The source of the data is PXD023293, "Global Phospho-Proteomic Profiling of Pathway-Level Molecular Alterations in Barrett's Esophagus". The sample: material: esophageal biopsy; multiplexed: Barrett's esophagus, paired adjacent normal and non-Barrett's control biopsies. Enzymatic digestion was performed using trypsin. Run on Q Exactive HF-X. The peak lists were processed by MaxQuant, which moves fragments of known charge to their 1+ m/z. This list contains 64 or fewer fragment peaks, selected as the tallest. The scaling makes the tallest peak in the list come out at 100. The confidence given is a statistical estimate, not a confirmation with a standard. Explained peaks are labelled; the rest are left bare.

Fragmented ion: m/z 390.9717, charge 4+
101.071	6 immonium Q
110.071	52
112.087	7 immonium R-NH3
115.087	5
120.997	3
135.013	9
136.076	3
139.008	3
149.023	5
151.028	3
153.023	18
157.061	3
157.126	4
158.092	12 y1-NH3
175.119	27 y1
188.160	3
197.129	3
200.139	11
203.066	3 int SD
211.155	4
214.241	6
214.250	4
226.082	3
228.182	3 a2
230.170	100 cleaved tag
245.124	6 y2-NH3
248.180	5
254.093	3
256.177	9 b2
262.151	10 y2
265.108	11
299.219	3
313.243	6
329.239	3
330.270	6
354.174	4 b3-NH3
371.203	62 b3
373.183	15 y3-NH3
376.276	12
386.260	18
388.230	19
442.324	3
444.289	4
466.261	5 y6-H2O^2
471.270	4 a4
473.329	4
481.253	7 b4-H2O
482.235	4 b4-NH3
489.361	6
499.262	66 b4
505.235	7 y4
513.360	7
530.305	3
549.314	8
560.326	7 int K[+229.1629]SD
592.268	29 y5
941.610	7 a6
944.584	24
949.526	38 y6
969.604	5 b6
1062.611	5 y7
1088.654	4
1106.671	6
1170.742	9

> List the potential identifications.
{"RVDQLK[+229.1629]SDQSR": "confident"}

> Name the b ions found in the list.
b2, b3, b4 and b6.

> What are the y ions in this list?
y1, y2, y4, y5, y6 and y7.

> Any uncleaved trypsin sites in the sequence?
2 missed: after R1 and K6.

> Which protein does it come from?
Keratin, type II cytoskeletal 1 (KRT1, P04264), residues 241 to 251.